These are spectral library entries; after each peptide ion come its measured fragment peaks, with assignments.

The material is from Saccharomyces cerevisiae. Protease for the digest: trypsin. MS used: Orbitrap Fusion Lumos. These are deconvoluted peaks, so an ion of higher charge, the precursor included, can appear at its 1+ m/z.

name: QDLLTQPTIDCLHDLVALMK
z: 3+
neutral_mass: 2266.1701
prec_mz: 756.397
mass_to_charge: [226.0822, 227.0662, 230.1134, 244.0928, 263.1391, 278.1534, 310.1591, 339.1663, 340.1503, 357.1772, 425.2397, 427.2183, 462.2749, 536.2729, 553.2987, 554.2823, 681.3566, 789.4550, 839.9362, 895.4003, 926.5138, 1008.4807, 1107.5535, 1142.6063, 1178.5895, 1257.6350, 1289.6238, 1291.6708, 1370.7172, 1471.7666, 1550.8024, 1568.8185, 1575.7435, 1679.8538, 1688.8289, 1744.8784, 1797.9274, 1858.9366, 1911.0090, 2249.1687]
int: [404, 272, 576, 1300, 394, 815, 395, 459, 420, 1698, 385, 271, 473, 409, 365, 529, 383, 722, 562, 425, 1108, 453, 541, 831, 1050, 1710, 322, 642, 1124, 867, 389, 9999, 505, 2062, 367, 283, 798, 526, 469, 2116]
annotation: ["b2-H2O", "b2-NH3", "internal TQ", "b2", null, "y2", null, "b3-H2O", "b3-NH3", "b3", null, "internal PTID", "y4", null, "b5-H2O", "b5-NH3", "b6-H2O", "y7", "y15-H2O++", null, "y8", null, null, "y10", null, "y11", null, null, "y12", "y13", "y14-H2O", "y14", "b14-H2O", "y15-NH3", "b15-H2O", null, "y16", "b17-H2O", "y17", null]
Certainty: secure, 99%